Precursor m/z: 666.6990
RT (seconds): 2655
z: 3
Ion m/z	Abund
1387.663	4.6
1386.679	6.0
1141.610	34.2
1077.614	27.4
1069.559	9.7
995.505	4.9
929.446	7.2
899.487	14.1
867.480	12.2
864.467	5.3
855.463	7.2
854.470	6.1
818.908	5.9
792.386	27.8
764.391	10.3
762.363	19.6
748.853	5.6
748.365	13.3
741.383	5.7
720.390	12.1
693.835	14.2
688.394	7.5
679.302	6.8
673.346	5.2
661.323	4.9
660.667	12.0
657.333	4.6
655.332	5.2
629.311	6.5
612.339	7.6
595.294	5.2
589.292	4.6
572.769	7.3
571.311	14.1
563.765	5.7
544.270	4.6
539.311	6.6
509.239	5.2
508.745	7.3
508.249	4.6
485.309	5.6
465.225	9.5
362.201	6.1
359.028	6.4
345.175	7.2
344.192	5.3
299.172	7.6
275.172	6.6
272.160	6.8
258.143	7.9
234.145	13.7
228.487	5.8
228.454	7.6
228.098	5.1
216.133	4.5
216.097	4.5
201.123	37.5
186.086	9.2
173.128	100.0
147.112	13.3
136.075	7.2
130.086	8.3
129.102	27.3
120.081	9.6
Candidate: TVASSLGQIPM(ox)QRQPIQK 0.90
Modifications: oxidation on M11
Formula: C85H148N26O27S
Calculated monoisotopic mass: 1997.0728 Da
Precursor mass error: +1.2 ppm
Observed mass: 1997.075 Da
Order taken from the database: T1-V2, S4-L6, G7-I9, P10-Q14, P15-I16
Labelled peaks: 147.112 = y1+, 275.172 = y2+, 485.309 = y4+, 1141.610 = y9+, 571.311 = y9++, 720.390 = y12++, 899.487 = y16++, 201.123 = b2+, 272.160 = b3+, 129.102 = y1-H2O+, 130.086 = y1-NH3+, 258.143 = y2-NH3+, 1077.614 = y9-CH4SO+, 539.311 = y9-CH4SO++, 688.394 = y12-CH4SO++, 855.463 = y15-NH3++, 867.480 = y16-CH4SO++, 173.128 = a2+, 299.172 = int(LGQ), 345.175 = int(VASS)

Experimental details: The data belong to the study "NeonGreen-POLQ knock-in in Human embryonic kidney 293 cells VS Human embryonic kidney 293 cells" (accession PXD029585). The analysed material came from Homo sapiens. Sample details: strain: HEK-293T; material: nuclear extract; extract: mNeonGreen-Trap immunoprecipitation. For digestion, trypsin was used. Instrument: Orbitrap Exploris 480 (fragmentation by HCD).